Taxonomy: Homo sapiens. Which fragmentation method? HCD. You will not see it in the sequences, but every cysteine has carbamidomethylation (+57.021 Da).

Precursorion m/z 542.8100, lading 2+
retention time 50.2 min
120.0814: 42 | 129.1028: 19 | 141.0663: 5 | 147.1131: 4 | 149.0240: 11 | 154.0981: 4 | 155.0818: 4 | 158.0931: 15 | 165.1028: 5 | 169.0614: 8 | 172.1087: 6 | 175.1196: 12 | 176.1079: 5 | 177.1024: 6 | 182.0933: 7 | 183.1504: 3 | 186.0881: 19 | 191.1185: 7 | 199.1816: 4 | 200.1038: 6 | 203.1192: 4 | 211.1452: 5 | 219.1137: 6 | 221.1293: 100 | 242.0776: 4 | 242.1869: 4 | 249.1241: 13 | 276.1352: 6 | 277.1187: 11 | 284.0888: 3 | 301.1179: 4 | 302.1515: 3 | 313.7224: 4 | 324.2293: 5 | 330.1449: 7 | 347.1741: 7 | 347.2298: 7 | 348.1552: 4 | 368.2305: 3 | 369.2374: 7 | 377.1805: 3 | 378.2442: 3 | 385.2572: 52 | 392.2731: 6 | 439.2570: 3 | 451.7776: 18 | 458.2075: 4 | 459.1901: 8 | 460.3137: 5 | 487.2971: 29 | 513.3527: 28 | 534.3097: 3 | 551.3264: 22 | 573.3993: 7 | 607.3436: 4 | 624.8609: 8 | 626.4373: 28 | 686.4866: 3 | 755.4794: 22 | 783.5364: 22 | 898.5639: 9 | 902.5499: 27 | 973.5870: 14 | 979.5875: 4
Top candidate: (pyro)-QAFELKPLR - 0.90
Chemical formula: C51H81N13O13; Theoretical neutral mass: 1083.6077 Da; Cleavages seen: 7 of 8; Taxon: Homo sapiens; Measured neutral mass: 1083.605 Da
Assignments: immonium F (120.0814), a2 (155.0818), y1-NH3 (158.0931), y1 (175.1196), int. PL-CO (183.1504), int. AF-CO (191.1185), int. PL (211.1452), int. AF (219.1137), int. LK (242.1869), int. FE-CO (249.1241), int. FE (277.1187), a3 (302.1515), y5(2+) (313.7224), b3 (330.1449), int. AFE (348.1552), y3-NH3 (368.2305), y6-H2O(2+) (369.2374), y6(2+) (378.2442), y3 (385.2572), y7(2+) (451.7776), b4 (459.1901), y8(2+) (487.2971), y4 (513.3527), y5 (626.4373), y6 (755.4794), y7 (902.5499), y8 (973.5870)